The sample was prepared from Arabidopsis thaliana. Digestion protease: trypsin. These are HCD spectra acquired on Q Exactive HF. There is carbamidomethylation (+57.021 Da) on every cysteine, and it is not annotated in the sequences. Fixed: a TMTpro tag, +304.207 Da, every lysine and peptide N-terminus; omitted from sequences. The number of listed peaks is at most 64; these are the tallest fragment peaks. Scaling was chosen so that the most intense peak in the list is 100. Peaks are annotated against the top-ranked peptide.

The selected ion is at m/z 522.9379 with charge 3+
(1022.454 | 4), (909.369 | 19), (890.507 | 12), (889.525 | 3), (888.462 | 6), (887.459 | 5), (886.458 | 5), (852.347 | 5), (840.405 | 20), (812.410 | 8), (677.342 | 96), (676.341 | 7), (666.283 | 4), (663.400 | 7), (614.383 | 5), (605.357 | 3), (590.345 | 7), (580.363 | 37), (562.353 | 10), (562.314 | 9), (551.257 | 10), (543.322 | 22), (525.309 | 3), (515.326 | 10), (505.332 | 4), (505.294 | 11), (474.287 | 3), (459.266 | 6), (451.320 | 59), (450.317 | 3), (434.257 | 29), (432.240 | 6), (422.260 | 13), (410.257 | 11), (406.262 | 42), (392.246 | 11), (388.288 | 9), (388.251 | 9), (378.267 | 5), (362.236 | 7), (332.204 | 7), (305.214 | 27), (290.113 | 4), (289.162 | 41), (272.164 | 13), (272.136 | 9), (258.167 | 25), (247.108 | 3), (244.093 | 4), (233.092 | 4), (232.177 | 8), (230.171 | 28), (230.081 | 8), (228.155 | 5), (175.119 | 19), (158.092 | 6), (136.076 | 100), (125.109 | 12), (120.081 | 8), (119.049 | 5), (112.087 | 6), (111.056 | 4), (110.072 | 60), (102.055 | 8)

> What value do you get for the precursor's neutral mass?
Multiplying (m/z − 1.00728) by 3 gives a neutral mass of 1565.792 Da.

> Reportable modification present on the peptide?
Yes, it is modified: oxidation on M6.

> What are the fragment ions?
Imm-E 102.055, Imm-Y 136.076, int. AGD 244.093, tag ion 305.214, a1 406.262, b1 434.257, y1 451.320, b2 505.294, b3 562.314, y2-H2O 562.353, y2 580.363, y3-CH4SO 663.400, b4 677.342, a5 812.410, b5 840.405

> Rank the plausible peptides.
EAGDYM[Oxidation]EK
Reliability: firm